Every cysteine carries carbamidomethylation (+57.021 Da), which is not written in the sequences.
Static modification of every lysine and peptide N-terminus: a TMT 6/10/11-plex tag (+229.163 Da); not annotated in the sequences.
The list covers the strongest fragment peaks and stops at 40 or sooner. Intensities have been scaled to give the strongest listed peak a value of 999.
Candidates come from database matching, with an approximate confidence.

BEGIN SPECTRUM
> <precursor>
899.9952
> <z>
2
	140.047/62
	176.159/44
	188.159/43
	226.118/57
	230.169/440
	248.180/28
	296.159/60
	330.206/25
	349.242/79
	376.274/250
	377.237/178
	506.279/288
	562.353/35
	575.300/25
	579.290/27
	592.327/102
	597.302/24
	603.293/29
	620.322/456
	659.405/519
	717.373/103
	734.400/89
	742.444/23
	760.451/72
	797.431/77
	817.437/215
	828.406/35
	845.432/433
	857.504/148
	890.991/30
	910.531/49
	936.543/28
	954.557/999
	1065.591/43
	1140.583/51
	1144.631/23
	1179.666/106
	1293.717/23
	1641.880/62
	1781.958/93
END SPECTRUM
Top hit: FENPQPPTPWK [confident]
Monoisotopic mass: 1797.9820 Da
Error: -3.4 ppm
Backbone bonds with an ion: 10 of 10
Protein: Carboxylic ester hydrolase (NEMVEDRAFT_v1g244109, A7SBE0)
Residues: 59-69
Species: Nematostella vectensis
Stretches of unproven order: none
Labelled peaks: y6 (954.557) | y3 (659.405) | b3 (620.322) | intact tag (230.169) | b5 (845.432) | b2 (506.279) | y1 (376.274) | a5 (817.437) | b1 (377.237) | y5 (857.504) | y8 (1179.666) | b4 (717.373) | a3 (592.327) | a1 (349.242) | y4 (760.451) | internal-PPT (296.159) | internal-PQ (226.118) | b8 (1140.583) | y7-NH3 (1065.591) | y2 (562.353) | b5-NH3 (828.406) | precursor-H2O 2+ (890.991) | b3-NH3 (603.293) | y6-H2O (936.543) | internal-PPTPW (579.290) | y9 (1293.717) | y4-H2O (742.444)

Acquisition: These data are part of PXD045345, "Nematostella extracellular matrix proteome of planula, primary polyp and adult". The sample under study is from Nematostella vectensis. The sample: material: decellularized mesoglea (extracellular matrix). Proteolysis: trypsin. The data come from Q Exactive.